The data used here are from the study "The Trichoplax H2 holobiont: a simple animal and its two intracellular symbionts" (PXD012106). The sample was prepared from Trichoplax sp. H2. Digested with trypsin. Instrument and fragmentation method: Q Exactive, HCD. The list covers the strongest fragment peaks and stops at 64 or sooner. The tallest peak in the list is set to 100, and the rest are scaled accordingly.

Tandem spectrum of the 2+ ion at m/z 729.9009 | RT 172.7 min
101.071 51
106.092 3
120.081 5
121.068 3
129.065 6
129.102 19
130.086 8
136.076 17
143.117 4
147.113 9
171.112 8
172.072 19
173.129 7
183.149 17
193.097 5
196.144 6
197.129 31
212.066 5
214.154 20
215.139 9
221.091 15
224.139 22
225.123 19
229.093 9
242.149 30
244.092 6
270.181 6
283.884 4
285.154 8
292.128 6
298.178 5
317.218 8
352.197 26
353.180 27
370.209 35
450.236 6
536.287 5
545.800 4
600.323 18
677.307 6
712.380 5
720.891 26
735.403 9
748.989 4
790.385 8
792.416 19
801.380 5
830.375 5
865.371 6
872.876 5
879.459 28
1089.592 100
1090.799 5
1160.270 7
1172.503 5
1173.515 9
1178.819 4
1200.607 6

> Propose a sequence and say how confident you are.
QLQPLSGPGYTGIK
Certainty: 99%

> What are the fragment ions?
y11 = 1089.592, a1 = 101.071, b3 = 370.209, b2 = 242.149, y9 = 879.459, b3-NH3 = 353.180, b3-H2O = 352.197, precursor-H2O²⁺ = 720.891, b2-H2O = 224.139, a2 = 214.154, y8 = 792.416, b2-NH3 = 225.123, y1-H2O = 129.102, y12-H2O²⁺ = 600.323, imm Y = 136.076, int(GY) = 221.091, y7 = 735.403, y1 = 147.113, y1-NH3 = 130.086, y3 = 317.218, int(GI) = 171.112, b4-NH3 = 450.236, int(GY-CO) = 193.097, int(PLS) = 298.178, int(GI-CO) = 143.117